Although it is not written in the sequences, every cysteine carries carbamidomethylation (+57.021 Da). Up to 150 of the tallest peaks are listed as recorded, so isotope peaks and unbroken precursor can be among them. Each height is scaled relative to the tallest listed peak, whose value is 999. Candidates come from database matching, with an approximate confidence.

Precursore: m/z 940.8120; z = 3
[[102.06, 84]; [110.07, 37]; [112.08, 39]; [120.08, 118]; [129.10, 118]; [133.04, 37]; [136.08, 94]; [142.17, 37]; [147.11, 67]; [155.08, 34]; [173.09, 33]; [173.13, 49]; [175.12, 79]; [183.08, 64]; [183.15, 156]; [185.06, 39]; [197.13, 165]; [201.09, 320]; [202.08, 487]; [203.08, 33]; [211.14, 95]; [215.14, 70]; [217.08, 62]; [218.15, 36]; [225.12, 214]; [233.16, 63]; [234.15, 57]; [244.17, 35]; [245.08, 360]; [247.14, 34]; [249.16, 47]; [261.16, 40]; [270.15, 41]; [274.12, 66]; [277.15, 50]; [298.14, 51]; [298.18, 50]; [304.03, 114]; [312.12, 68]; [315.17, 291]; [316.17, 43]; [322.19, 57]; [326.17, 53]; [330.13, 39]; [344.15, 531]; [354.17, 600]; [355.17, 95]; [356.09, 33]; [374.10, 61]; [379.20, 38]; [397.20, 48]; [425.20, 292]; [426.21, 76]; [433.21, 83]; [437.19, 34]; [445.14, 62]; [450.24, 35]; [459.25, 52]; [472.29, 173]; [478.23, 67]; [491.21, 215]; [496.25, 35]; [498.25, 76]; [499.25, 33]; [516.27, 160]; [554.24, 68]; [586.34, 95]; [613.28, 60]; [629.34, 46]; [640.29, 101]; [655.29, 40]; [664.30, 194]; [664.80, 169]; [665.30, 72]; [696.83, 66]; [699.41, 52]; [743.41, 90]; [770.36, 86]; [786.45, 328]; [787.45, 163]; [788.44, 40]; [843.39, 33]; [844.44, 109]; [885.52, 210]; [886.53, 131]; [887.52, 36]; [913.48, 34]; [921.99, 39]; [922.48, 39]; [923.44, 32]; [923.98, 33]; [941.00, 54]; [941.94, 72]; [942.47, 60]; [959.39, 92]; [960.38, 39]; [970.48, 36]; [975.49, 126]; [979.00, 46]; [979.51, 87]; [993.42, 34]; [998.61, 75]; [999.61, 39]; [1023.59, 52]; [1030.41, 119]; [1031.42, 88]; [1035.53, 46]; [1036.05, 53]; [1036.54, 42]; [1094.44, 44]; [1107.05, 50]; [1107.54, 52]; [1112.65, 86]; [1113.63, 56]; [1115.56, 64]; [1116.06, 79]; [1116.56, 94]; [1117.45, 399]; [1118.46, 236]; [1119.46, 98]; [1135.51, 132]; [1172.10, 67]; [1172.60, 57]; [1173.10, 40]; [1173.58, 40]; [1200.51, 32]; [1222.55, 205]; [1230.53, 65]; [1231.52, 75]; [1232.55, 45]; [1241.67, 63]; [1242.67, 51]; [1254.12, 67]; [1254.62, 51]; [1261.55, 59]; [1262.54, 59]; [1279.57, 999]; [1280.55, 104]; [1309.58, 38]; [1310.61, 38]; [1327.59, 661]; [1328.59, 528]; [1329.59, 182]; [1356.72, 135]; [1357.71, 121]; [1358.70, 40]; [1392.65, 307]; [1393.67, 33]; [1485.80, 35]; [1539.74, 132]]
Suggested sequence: SNLYLCLNTQEKN[Deamidated]ENLVSLNPISR (more likely than not, 80%); or SNLYLCLNTQEKNEN[Deamidated]LVSLNPISR (less likely, 15%)
Positional isomers that this scan does not fully resolve.
From protein: Methyl-accepting chemotaxis protein (HCBAA847_2154, A0AAI8MPM4); Position in protein: 365-388; Species: Helicobacter cinaedi
Annotated peaks (best match): 175.12 is y1, 472.29 is y4, 586.34 is y5, 699.41 is y6, 786.45 is y7, 885.52 is y8, 998.61 is y9, 1112.65 is y10, 1241.67 is y11, 1356.72 is y12, 921.99 is y16++, 979.00 is y17++, 1035.53 is y18++, 1115.56 is y19++, 1172.10 is y20++, 202.08 is b2, 315.17 is b3, 478.23 is b4, 913.48 is y16-NH3++, 970.48 is y17-NH3++, 1107.05 is y19-NH3++, 1358.70 is y23-NH3++, 185.06 is b2-NH3, 298.14 is b3-NH3, 450.24 is a4, 298.18 is PIS internal, 437.19 is YLC internal, 102.06 is imm E, 133.04 is imm C(cam), 136.08 is imm Y, 203.08 is b2 isotope, 316.17 is b3 isotope, 787.45 is y7 isotope, 886.53 is y8 isotope, 922.48 is y16++ isotope, 999.61 is y9 isotope, 1116.06 is y19++ isotope, 1116.56 is y19++ 2nd isotope, 1172.60 is y20++ isotope, 1173.10 is y20++ 2nd isotope, 1242.67 is y11 isotope, 1357.71 is y12 isotope

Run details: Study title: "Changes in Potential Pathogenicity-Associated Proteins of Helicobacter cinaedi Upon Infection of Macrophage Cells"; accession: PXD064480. Sample source (organism): Helicobacter cinaedi CCUG 18818 = ATCC BAA-847. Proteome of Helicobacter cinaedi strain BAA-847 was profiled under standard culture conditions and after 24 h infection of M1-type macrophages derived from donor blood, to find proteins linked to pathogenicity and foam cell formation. Bacterial cells lysed in SDS/urea, reduced with DTT, alkylated with iodoacetamide, trypsin digested, StageTip desalted; nanoLC on 50 cm C18 column, Q Exactive HF-X DDA top-15 HCD; Mascot and X! Tandem search. Conditions of this sample: strain: ATCC BAA-847. The protein sample was treated with trypsin for digestion.